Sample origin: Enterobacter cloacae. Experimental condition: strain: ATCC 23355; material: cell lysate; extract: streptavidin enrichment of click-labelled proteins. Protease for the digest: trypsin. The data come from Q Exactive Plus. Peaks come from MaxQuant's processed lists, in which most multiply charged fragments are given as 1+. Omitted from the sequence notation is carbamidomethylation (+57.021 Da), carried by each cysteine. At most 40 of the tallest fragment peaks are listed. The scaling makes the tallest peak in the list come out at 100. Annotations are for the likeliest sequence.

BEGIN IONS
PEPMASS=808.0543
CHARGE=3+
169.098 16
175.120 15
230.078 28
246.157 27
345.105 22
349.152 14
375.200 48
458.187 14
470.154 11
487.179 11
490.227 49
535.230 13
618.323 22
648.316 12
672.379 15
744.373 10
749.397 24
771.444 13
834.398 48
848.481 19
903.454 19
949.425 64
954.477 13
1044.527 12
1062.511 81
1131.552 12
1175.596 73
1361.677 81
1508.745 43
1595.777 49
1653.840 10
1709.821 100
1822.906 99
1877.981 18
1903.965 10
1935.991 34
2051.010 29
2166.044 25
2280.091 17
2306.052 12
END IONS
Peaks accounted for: 175.120 y1 | 246.157 y2 | 375.200 y3 | 490.227 y4 | 618.323 y5 | 834.398 y7 | 949.425 y8 | 1062.511 y9 | 1175.596 y10 | 1361.677 y11 | 1508.745 y12 | 1595.777 y13 | 1709.821 y14 | 1822.906 y15 | 1935.991 y16 | 2051.010 y17 | 2166.044 y18 | 2280.091 y19 | 487.179 b5 | 1131.552 y19-H2O++ | 470.154 b5-NH3 | 230.078 ND internal | 345.105 NDD internal | 349.152 NSF internal | 458.187 NDDL internal | 535.230 NSFW internal
Leading candidate: AANDDLLNSFWLLDSEKN[+0.9840]EAR (confidence 99%)
Modified residues: deamidation on N18
Elemental formula: C105H160N28O38
Intensity explained: 83%
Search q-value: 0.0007
Taxon: Enterobacter cloacae
Measured neutral mass: 2421.141 Da
Stretches of unproven order: S15-E16